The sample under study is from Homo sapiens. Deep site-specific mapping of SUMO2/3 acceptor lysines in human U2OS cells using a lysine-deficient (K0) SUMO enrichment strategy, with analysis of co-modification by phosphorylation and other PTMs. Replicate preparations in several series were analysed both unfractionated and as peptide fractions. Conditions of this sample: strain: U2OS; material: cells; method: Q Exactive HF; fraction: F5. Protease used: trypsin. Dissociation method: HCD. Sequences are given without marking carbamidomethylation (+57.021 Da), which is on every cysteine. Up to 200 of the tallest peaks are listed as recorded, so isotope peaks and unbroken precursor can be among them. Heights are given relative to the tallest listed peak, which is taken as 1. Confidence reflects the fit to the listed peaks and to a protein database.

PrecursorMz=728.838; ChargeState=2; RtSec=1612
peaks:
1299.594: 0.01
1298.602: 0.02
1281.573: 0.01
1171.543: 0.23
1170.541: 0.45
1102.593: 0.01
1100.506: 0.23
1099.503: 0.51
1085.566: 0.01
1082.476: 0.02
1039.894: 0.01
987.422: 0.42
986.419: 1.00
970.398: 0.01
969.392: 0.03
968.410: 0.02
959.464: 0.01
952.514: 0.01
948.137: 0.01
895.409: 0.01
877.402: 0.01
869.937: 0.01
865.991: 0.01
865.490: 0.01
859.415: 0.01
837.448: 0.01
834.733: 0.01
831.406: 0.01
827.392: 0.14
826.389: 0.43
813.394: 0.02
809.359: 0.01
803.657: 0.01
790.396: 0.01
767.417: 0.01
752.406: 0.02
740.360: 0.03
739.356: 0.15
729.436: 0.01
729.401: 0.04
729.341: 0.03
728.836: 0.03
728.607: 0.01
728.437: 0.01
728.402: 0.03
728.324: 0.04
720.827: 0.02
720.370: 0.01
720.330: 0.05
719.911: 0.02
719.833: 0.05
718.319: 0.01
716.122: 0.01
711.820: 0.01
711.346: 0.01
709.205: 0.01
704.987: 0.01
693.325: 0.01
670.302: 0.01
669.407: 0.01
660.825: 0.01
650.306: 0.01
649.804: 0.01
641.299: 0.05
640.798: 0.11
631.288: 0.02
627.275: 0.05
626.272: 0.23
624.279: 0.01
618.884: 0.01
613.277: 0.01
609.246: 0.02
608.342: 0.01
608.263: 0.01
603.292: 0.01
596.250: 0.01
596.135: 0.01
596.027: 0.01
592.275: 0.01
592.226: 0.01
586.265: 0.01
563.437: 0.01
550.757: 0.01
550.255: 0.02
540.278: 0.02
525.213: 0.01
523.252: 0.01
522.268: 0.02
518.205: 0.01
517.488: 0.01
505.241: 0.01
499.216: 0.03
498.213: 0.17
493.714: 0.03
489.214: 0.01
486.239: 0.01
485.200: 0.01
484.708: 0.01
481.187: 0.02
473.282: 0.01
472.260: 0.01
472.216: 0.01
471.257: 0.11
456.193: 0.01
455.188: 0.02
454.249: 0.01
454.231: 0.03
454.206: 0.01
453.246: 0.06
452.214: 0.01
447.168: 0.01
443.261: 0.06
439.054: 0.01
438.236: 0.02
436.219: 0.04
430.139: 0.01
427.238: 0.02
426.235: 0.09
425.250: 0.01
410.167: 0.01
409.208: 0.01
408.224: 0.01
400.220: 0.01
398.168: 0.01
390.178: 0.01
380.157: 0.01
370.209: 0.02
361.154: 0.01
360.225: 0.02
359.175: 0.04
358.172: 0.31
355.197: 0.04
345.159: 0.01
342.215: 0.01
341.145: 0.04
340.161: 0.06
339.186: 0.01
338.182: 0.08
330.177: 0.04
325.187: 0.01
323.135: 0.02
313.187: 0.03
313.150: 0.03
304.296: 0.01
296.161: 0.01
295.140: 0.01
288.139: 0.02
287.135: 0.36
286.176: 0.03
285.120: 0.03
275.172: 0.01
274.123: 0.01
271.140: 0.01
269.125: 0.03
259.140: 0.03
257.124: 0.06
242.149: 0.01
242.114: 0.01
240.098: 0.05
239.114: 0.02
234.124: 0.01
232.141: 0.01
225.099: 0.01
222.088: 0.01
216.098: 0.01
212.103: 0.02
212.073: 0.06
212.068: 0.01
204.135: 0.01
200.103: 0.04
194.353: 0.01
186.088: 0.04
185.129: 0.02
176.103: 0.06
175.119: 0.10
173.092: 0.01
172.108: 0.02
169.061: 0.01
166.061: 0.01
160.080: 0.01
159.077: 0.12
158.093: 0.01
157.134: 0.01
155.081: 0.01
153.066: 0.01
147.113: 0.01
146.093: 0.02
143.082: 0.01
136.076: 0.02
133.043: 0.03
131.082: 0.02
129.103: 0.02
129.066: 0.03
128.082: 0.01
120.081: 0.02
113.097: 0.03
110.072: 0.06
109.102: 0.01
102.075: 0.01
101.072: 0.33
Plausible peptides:
1) TGQALCSLQCYR (0.99)
Mods: only the fixed ones
Molecular formula: C59H97N19O20S2
Bond coverage: 10 of 11
Protein match: INO80 complex subunit B (INO80B, Q9C086)
Location: 325-336
Measured neutral mass: 1455.661 Da
Order not shown by the fragments: T1-G2
Ion assignments: 101.07 -> immonium Q, 102.08 -> immonium Q iso1, 131.08 -> a2, 133.04 -> immonium C(cam), 136.08 -> immonium Y, 157.13 -> internal AL-CO, 158.09 -> y1-NH3, 159.08 -> b2, 160.08 -> b2 iso1, 172.11 -> internal QA-CO, 175.12 -> y1, 185.13 -> internal AL, 186.09 -> internal GQ, 200.10 -> internal QA, 242.15 -> internal LQ, 257.12 -> internal GQA, 259.14 -> a3, 269.13 -> b3-H2O, 274.12 -> internal LC, 287.14 -> b3, 288.14 -> b3 iso1, 313.19 -> internal QAL, 330.18 -> a4, 338.18 -> y2, 339.19 -> y2 iso1, 340.16 -> b4-H2O, 341.15 -> b4-NH3, 345.16 -> internal ALC, 358.17 -> b4, 359.18 -> b4 iso1, 361.15 -> internal LCS, 370.21 -> internal GQAL, 443.26 -> a5, 453.25 -> b5-H2O, 454.23 -> b5-NH3, 454.25 -> b5-H2O iso1, 471.26 -> b5, 472.26 -> b5 iso1, 481.19 -> y3-NH3, 484.71 -> y7-H2O^2, 485.20 -> y7-NH3^2, 489.21 -> internal CSLQ, 493.71 -> y7^2, 498.21 -> y3, 499.22 -> y3 iso1, 550.26 -> y8^2, 550.76 -> y8^2 iso1, 603.29 -> a6, 608.26 -> y4-H2O, 609.25 -> y4-NH3, 613.28 -> b6-H2O, 626.27 -> y4, 627.28 -> y4 iso1, 631.29 -> b6, 640.80 -> y10-H2O^2, 641.30 -> y10-H2O^2 iso1, 649.80 -> y10^2, 650.31 -> y10^2 iso1, 718.32 -> b7, 719.83 -> p-H2O^2, 720.33 -> p-NH3^2, 720.83 -> p-NH3^2 iso1, 728.84 -> p^2, 729.34 -> p^2 iso1, 739.36 -> y5, 740.36 -> y5 iso1, 809.36 -> y6-NH3, 813.39 -> b8-H2O, 826.39 -> y6, 827.39 -> y6 iso1, 831.41 -> b8, 959.46 -> b9, 968.41 -> y7-H2O, 969.39 -> y7-NH3, 970.40 -> y7-NH3 iso1, 986.42 -> y7, 987.42 -> y7 iso1, 1082.48 -> y8-NH3, 1099.50 -> y8, 1100.51 -> y8 iso1, 1170.54 -> y9, 1171.54 -> y9 iso1, 1281.57 -> y10-NH3, 1298.60 -> y10, 1299.59 -> y10 iso1